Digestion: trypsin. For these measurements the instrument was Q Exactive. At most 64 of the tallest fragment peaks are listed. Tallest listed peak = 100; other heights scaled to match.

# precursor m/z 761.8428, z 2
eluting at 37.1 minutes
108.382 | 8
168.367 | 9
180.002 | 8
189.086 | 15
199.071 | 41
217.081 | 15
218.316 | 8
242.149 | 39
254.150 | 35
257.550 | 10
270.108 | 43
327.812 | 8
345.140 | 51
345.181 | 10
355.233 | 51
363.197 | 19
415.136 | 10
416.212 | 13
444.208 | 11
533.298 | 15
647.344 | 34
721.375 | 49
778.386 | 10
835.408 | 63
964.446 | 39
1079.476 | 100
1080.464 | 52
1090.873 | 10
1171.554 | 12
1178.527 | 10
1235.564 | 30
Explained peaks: [(189.086, "a2"), (199.071, "b2-H2O"), (217.081, "b2"), (270.108, "b3-H2O"), (345.140, "b4"), (363.197, "y3"), (416.212, "a5"), (444.208, "b5"), (533.298, "y5"), (647.344, "y6"), (778.386, "y7"), (835.408, "y8"), (964.446, "y9"), (1079.476, "y10"), (1235.564, "y12")]
Putative IDs:
- DTAGVDEGMNGLSTR	0.99
Modified residues: none
Elemental formula: C59H99N19O26S
Monoisotopic mass: 1521.6729 Da
Error: -1.2 ppm
Intensity explained: 60%
Bond coverage: 10 of 14
Observed mass: 1521.671 Da